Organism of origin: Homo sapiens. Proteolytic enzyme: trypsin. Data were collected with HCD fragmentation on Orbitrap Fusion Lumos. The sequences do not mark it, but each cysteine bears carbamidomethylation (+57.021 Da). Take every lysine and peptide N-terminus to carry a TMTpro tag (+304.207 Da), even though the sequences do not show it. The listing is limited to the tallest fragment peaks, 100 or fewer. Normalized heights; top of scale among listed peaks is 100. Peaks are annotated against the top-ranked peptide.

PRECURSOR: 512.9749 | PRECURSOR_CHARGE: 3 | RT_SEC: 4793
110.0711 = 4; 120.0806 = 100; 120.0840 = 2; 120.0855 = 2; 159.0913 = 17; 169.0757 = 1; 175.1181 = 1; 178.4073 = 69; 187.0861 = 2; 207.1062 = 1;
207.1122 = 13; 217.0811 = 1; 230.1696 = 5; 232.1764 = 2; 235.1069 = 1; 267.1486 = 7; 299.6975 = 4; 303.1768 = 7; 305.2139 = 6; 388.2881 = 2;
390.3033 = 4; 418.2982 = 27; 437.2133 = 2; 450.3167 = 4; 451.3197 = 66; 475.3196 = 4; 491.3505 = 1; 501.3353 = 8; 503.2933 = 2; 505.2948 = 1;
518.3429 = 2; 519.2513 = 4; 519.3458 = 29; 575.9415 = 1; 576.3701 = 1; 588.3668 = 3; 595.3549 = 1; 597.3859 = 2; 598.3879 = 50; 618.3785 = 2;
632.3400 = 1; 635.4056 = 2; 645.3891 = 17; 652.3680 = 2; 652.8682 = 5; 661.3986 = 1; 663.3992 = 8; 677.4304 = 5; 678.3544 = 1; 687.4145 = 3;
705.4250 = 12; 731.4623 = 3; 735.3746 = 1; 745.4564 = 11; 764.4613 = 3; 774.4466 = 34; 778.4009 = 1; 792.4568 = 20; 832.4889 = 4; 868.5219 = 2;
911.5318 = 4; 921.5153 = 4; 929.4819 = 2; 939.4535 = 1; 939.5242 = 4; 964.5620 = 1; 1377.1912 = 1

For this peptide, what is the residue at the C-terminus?
K, lysine.

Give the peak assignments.
m/z 451.3197: y1 +K
m/z 598.3879: y2 +F
m/z 299.6975: y2++
m/z 745.4564: y3 +F
m/z 832.4889: y4 +S
m/z 418.2982: b1 +L
m/z 519.3458: b2 +T
m/z 705.4250: b3 +W
m/z 792.4568: b4 +S
m/z 939.5242: b5 +F
m/z 501.3353: b2-H2O
m/z 687.4145: b3-H2O
m/z 774.4466: b4-H2O
m/z 921.5153: b5-H2O
m/z 390.3033: a1
m/z 491.3505: a2
m/z 677.4304: a3
m/z 764.4613: a4
m/z 911.5318: a5
m/z 207.1122: internal SF-CO
m/z 235.1069: internal SF
m/z 120.0806: Imm-F
m/z 159.0913: Imm-W
m/z 305.2139: intact tag

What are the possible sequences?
{"LTWSFFK": "99%"}